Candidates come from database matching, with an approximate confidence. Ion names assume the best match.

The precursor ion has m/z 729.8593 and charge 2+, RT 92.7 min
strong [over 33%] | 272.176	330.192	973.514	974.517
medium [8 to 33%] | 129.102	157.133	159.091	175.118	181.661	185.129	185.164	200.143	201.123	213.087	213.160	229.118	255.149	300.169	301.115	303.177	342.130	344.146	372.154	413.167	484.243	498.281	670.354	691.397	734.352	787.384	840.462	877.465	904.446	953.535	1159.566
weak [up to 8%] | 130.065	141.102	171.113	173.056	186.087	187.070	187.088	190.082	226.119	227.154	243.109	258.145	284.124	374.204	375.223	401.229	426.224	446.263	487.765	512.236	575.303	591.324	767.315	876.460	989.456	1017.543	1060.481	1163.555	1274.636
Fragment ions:
* 272.176 = a2
* 787.384 = y7
* 1159.566 = y11
* 159.091 = Imm-W
* 300.169 = b2
* 413.167 = int PDEA
* 342.130 = int PDE
* 129.102 = y1-H2O
* 989.456 = y9
* 446.263 = y4
* 1060.481 = y10
* 258.145 = y2-H2O
* 375.223 = y3
* 512.236 = int PDEAV
* 575.303 = y5
ID: WIVASDPDEAVEK (99%)
PTMs: none; Elemental formula: C65H99N15O23; Calculated mass: 1457.7038 Da; Error: +0.2 ppm; Matched intensity: 27%; Backbone bonds with an ion: 7 of 12; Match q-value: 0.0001; Order not fixed by the main ion series: W1-I2, S5-D6, P7-D8, V11-K13

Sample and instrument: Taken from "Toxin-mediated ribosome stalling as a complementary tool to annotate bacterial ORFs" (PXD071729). Sample: Mycobacterium tuberculosis H37Rv. Digestion protease: trypsin. The data come from Orbitrap Eclipse.